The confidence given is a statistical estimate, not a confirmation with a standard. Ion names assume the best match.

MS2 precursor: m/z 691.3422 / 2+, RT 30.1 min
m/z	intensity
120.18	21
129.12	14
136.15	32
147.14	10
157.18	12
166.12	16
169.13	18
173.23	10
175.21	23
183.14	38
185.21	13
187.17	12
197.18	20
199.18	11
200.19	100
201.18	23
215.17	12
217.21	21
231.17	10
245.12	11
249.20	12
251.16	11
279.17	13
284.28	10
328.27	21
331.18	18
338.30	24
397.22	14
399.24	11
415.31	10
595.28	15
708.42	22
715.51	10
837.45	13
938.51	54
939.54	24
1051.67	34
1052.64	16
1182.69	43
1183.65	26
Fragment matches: 136.15 imm Y; 157.18 y1-H2O; 175.21 y1; 183.14 b2-NH3; 200.19 b2; 331.18 b3; 338.30 y2; 595.28 y4; 708.42 y5; 837.45 y6; 938.51 y7; 939.54 y7 isotope; 1051.67 y8; 1052.64 y8 isotope; 1182.69 y9; 1183.65 y9 isotope
Rank 1: AQMLTELQEYR
Conf.: 0.99
Mods: none; Calculated mass: 1380.6708 Da; Precursor mass error: -0.7 ppm; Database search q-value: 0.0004; From protein: Mitochondrial import receptor subunit TOM70 (726081, A0A7M7FYV5); Position in protein: 446-456; Taxon: Apis mellifera; Specificity: one end was not made by the enzyme; Residues the ladder does not order: A1-Q2, Q8-E9

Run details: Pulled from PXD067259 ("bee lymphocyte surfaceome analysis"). The sample was taken from Apis mellifera. The study maps the cell surface proteome (surfaceome) of honey bee hemocytes to catalogue proteins that mediate immune cell interactions. Hemocytes were shaved with trypsin to release surface peptides, which were analysed by shotgun proteomics alongside transcriptomics. Sample conditions: material: hemocytes; extract: cell-surface tryptic shaving peptides. Protease for the digest: trypsin. Recorded with HCD fragmentation (instrument: Orbitrap Exploris 240). MS2 resolution: low (0.5 m/z tolerance).